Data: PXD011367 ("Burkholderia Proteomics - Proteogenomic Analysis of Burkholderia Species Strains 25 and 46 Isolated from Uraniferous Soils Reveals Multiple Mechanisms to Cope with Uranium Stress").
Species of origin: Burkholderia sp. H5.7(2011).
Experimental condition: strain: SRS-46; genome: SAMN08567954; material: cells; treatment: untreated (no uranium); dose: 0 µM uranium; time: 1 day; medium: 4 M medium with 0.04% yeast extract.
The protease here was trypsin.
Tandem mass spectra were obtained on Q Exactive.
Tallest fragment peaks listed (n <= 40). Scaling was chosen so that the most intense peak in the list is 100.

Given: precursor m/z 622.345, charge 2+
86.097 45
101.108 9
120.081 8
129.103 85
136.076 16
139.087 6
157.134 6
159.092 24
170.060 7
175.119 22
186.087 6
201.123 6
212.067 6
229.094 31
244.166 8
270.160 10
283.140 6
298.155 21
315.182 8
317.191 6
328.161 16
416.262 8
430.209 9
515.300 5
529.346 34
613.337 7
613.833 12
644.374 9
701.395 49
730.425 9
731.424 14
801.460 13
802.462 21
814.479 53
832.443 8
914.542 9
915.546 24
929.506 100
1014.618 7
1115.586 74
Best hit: KWDLGDIVAAR, probability 0.99
Mods: none; Chemical formula: C56H90N16O16; Calculated mass: 1242.6721 Da; Intensity explained: 60%; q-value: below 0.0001; Precursor neutral mass: 1242.675 Da
Ion assignments: 175.12 = y1, 317.19 = y3, 416.26 = y4, 529.35 = y5, 644.37 = y6, 701.40 = y7, 814.48 = y8, 929.51 = y9, 1115.59 = y10, 315.18 = b2, 430.21 = b3, 298.16 = b2-NH3, 101.11 = a1, 613.34 = prec-H2O++, 613.83 = prec-NH3++, 86.10 = L/I immonium, 159.09 = W immonium